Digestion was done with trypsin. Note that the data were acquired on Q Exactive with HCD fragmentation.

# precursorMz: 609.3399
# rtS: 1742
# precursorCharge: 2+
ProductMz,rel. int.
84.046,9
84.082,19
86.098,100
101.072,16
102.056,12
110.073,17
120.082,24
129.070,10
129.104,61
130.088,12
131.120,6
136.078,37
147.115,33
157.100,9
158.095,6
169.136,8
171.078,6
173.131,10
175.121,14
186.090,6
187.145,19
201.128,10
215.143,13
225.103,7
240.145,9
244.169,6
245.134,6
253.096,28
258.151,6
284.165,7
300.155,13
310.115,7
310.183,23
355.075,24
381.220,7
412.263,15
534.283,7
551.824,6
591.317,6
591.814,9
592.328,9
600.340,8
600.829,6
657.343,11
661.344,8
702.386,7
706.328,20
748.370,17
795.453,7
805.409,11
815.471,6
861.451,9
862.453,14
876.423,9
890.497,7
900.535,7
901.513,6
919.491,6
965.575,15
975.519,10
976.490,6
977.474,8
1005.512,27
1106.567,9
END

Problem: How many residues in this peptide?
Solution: Peptide length = 11 residues.

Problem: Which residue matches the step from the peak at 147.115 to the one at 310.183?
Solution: A gap of 163.068 fits tyrosine (Y), residue mass 163.063.

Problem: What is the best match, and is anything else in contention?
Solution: DHGLLTTVAYK, probability 99%

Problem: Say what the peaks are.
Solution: 147.115 y1+, 310.183 y2+, 381.220 y3+, 965.575 y9+, 551.824 y10++, 253.096 b2+, 310.115 b3+, 129.104 y1-H2O+, 130.088 y1-NH3+, 890.497 b9-H2O+, 225.103 a2+, 600.340 p-H2O++, 600.829 p-NH3++, 84.082 imm K-NH3, 86.098 imm L/I, 110.073 imm H, 136.078 imm Y

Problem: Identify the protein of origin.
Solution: Glycerol kinase 3 (GK3, Q14409), residues 297 to 307; the same sequence is also encoded elsewhere (other genes: 1).

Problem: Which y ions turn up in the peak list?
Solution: y1, y2, y3, y9 and y10.

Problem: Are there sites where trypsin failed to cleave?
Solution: It has none.